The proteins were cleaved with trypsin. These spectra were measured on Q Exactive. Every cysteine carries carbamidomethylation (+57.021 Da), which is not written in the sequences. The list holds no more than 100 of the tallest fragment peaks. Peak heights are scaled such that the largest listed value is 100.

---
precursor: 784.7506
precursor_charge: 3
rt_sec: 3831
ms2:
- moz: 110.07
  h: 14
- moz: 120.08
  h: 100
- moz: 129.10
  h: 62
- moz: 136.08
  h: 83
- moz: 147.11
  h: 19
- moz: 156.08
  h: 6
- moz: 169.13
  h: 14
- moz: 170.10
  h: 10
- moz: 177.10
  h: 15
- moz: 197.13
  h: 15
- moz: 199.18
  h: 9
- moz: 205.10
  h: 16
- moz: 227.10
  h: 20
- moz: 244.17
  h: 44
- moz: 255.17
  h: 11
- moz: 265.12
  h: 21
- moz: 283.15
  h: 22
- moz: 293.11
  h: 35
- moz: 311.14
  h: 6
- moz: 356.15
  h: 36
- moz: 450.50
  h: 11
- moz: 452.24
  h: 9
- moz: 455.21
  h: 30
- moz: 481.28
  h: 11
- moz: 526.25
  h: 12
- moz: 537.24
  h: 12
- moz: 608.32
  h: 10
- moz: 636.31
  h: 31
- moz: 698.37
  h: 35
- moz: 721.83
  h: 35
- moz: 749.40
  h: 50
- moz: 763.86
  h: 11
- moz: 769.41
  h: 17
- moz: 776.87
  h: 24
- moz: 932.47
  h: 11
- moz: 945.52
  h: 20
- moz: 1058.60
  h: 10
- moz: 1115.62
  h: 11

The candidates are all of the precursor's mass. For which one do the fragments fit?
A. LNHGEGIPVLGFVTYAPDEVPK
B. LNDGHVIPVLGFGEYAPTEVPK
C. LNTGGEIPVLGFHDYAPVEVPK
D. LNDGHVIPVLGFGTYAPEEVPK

The peptide is LNDGHVIPVLGFGTYAPEEVPK (D).

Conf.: very high
Fragment annotation:
110.07	imm. H
120.08	imm. F
129.10	y1-H2O
136.08	imm. Y
147.11	y1
169.13	int PV-CO
177.10	int GF-CO
197.13	int PV
205.10	int GF
227.10	int PE
244.17	y2
265.12	int TY
356.15	int PEE
455.21	int PEEV
537.24	b5
608.32	a6
636.31	b6
698.37	y6
749.40	b7
769.41	y7
932.47	y8
945.52	b9
1058.60	b10
1115.62	b11